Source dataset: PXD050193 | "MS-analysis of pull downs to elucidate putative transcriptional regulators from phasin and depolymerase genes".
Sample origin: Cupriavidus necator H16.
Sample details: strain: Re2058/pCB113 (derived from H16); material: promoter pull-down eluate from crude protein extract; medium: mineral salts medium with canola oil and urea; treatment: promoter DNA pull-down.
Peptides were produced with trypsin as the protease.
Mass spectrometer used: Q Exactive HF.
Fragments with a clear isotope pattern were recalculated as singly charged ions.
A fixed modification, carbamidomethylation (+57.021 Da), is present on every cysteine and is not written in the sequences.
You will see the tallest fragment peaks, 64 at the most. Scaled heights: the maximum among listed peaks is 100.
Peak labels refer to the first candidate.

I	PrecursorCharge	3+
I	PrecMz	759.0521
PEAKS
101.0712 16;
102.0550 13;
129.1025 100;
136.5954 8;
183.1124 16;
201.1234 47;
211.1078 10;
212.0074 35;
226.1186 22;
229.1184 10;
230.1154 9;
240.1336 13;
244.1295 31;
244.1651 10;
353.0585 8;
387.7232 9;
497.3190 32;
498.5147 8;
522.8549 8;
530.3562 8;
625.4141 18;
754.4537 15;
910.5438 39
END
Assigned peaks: 129.10 y_1-H2O; 201.12 a_2; 910.54 y_8; 497.32 y_4; 244.13 internal-DK; 625.41 y_5; 101.07 immonium Q; 754.45 y_6; 102.06 a_1; 244.17 y_2; 229.12 b_2; 211.11 b_2-H2O; 230.12 internal-TQ
Candidate peptides:
1. EVDKIM[Oxidation]TQM[Oxidation]QEGVEKPRPK, fairly confident
Modified residues: oxidation on M6 and oxidation on M9
Elemental formula: C95H163N27O33S2
Monoisotopic mass: 2274.1348 Da
Error: -0.1 ppm
Share of listed intensity explained: 72%
Backbone bonds with an ion: 6 of 18
From protein: Transcription termination/antitermination protein NusG (nusG, Q0K601)
Observed mass: 2274.134 Da
Residues whose order the peaks leave open: E1-V2, D3-E11, G12-V13, P16-R17, P18-K19